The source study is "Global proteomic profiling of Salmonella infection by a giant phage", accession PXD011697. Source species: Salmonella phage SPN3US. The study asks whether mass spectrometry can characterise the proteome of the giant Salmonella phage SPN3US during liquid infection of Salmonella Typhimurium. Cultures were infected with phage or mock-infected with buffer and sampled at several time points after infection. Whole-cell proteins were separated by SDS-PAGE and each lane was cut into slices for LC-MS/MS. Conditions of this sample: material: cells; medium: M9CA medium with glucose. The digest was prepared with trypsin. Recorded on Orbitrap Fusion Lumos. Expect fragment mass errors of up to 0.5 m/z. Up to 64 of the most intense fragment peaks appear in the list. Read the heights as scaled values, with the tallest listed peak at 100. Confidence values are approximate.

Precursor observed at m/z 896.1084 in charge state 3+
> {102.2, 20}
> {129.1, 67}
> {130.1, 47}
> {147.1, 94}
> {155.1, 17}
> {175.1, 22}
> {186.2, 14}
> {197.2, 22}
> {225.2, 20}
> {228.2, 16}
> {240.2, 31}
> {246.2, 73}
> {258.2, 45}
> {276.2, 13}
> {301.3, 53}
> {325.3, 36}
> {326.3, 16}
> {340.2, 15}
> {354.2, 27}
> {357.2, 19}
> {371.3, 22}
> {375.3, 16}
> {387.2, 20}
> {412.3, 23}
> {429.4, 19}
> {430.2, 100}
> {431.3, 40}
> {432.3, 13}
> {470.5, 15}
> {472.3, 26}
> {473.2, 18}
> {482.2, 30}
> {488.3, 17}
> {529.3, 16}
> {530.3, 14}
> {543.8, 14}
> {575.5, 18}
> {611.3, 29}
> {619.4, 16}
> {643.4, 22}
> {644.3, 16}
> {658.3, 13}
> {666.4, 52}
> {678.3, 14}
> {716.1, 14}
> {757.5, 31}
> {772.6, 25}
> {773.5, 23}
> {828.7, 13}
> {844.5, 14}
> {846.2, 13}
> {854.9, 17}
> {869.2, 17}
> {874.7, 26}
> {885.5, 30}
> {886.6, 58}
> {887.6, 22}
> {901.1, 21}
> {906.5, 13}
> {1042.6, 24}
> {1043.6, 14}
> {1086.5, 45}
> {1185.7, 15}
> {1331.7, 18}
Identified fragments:
y1-H2O+ 129.1
y1+ 147.1
b2+ 225.2
y2-H2O+ 228.2
y2+ 246.2
b3+ 354.2
y3-H2O+ 357.2
y3+ 375.3
y11+++ 412.3
b4+ 482.2
y5+ 575.5
b5+ 611.3
y12++ 666.4
b11++ 678.3
y13++ 716.1
y8+ 844.5
y16++ 901.1
y12+ 1331.7
Hits:
1) [Gln->pyro-Glu]-QLEQEQM[Oxidation]KQNVPSFRPGDTVEVK 0.99
Modified residues: cyclisation to pyroglutamate on the N-terminus and oxidation on M7
Calculated monoisotopic mass: 2685.3068 Da
Matched intensity: 33%
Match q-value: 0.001
Residues the ladder does not order: Q1-L2, Q6-M7, K8-N10, S13-R15, P16-D18, T19-V20